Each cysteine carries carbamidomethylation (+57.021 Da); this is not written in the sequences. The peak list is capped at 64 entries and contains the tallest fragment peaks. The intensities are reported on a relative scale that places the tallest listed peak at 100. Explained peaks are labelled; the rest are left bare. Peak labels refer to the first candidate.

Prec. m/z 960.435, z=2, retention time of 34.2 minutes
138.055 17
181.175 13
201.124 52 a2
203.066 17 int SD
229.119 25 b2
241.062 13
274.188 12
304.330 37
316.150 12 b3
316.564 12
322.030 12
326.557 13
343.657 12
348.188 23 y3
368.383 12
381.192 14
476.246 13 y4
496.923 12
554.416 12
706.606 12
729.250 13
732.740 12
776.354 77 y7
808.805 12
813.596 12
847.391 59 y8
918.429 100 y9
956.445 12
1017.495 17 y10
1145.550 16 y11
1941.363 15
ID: DISDSQEQVAAGNEQSNK - secure, 99%
Chemical formula: C75H122N24O35
Explained intensity: 60%
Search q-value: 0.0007
Residues the ladder does not order: D1-I2, D4-E7, G12-E14, S16-K18

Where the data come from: The protein sample was treated with trypsin for digestion. The measurements were made on Q Exactive.